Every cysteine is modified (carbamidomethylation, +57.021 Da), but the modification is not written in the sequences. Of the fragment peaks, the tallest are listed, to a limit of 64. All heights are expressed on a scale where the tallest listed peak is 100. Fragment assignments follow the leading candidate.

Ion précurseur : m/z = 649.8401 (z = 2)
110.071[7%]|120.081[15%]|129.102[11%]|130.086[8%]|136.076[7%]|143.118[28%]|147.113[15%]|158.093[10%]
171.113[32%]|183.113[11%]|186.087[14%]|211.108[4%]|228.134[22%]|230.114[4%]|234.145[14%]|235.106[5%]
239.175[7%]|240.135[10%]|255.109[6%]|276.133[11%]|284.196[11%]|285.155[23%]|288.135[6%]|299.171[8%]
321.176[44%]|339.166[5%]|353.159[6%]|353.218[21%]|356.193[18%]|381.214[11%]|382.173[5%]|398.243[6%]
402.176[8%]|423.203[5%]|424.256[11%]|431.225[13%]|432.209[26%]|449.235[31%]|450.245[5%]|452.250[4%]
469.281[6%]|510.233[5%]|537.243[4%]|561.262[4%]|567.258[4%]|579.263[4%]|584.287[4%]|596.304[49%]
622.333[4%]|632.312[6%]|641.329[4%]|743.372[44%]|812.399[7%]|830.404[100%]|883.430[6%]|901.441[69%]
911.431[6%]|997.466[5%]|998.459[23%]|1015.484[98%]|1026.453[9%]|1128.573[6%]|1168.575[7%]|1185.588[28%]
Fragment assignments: y1+ = 147.113, y2+ = 234.145, y3+ = 321.176, y4+ = 449.235, y5+ = 596.304, y6+ = 743.372, y7+ = 830.404, y8+ = 901.441, y9+ = 1015.484, y10+ = 1128.573, y11+ = 1185.588, b2+ = 171.113, b3+ = 284.196, b4+ = 398.243, b5+ = 469.281, y1-H2O+ = 129.102, y1-NH3+ = 130.086, y4-H2O+ = 431.225, y4-NH3+ = 432.209, y7-H2O+ = 812.399, y8-H2O+ = 883.430, y9-H2O+ = 997.466, y9-NH3+ = 998.459, y11-H2O++ = 584.287, b4-NH3+ = 381.214, b5-NH3+ = 452.250, a2+ = 143.118, prec-NH3++ = 641.329, NA-CO internal = 158.093, NA internal = 186.087, IN internal = 228.134, SF internal = 235.106, FQ internal = 276.133, GIN internal = 285.155, INA internal = 299.171, GINA internal = 356.193, SFF internal = 382.173, FFQ internal = 423.203, SFFQ internal = 510.233, F immonium = 120.081
Top candidate: LGINASFFQSSK
Est. probability: 99%
Alternative assignments: none
Molecular formula: C59H91N15O18
Monoisotopic mass: 1297.6667 Da
Intensity explained: 83%
Bonds covered: 11 of 11
Measured neutral mass: 1297.666 Da
Stretches of unproven order: none

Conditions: Sample conditions: run type: standard. Fragmentation was carried out by HCD. Material: synthetic peptides.